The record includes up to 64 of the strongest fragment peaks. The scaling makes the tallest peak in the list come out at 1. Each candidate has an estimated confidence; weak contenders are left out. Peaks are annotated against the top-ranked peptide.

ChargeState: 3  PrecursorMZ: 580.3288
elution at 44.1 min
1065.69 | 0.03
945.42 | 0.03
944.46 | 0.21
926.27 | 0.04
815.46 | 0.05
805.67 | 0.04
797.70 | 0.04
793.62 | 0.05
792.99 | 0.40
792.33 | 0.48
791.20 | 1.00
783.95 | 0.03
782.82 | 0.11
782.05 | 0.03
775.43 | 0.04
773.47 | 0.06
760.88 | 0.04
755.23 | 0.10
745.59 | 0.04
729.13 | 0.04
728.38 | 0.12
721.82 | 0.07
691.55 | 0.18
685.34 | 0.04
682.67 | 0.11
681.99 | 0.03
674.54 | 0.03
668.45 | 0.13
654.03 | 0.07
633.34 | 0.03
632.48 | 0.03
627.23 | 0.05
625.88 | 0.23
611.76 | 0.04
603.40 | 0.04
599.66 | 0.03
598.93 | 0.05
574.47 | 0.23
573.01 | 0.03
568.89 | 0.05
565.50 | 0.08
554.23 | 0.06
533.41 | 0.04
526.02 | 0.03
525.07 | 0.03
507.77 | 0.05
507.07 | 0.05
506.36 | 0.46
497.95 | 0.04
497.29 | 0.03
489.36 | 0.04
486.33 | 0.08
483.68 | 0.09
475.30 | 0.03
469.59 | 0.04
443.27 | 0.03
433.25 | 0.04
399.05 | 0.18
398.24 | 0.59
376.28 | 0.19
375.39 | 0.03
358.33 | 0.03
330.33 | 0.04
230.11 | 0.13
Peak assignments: y1 = 376.28, y2 = 489.36, y3 = 603.40, y4 = 674.54, y5 = 773.47, y7++ = 506.36, y10++ = 691.55, b2 = 486.33, b4 = 728.38, b5 = 815.46, b6++ = 483.68, b7 = 1065.69, b8++ = 568.89, b9++ = 625.88, b10++ or y10-H2O++ = 682.67, prec-H2O+++ = 574.47
First choice: (tmt)-QQIESEVANLK(tmt) + a sodium ion in place of a proton (+21.982 Da) (site open) [very likely]
Neutral mass: 1737.965 Da

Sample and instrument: The study covers Homo sapiens and Mus musculus. Recorded for this sample: material: sorted blood reticulocytes; method: TMT multiplexed, SPS-MS3 with FAIMS; fraction: BPRP fraction 01. enzyme=trypsin. Which fragmentation method? CID. Fragment tolerance: 0.5 m/z.